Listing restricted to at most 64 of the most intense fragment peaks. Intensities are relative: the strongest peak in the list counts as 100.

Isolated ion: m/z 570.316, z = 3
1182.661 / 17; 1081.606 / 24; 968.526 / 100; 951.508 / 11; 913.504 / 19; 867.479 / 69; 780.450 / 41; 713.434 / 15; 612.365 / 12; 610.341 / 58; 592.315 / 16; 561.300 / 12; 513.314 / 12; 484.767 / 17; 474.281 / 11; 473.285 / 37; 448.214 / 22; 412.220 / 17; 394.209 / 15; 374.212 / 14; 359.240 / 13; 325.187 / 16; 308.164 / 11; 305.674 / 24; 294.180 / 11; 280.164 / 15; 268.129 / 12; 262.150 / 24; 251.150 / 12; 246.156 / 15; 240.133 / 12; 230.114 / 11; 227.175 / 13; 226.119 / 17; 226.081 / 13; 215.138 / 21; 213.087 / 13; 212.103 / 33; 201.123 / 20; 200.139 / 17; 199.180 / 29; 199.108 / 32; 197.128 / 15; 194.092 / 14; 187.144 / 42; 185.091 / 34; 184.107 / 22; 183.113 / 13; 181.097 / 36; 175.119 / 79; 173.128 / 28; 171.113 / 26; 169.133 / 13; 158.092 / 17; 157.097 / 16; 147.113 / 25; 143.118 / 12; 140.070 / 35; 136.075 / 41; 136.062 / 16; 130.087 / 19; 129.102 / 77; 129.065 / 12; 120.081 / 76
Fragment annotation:
- 175.119: y1
- 246.156: y2
- 359.240: y3
- 473.285: y4
- 610.341: y5
- 305.674: y5++
- 780.450: y7
- 867.479: y8
- 968.526: y9
- 484.767: y9++
- 1081.606: y10
- 1182.661: y11
- 230.114: b2
- 158.092: y1-NH3
- 951.508: y9-NH3
- 212.103: b2-H2O
- 213.087: b2-NH3
- 325.187: b3-H2O
- 412.220: b4-H2O
Proposed peptide: QTLSPTITSGLHNIAR [secure]
Elemental formula: C73H125N23O24 | Calculated mass: 1707.9268 Da | Bond coverage: 11 of 15 | Order not shown by the fragments: Q1-T2, L3-P5, G10-L11

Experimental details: Species of origin: Homo sapiens. Frag. method: HCD.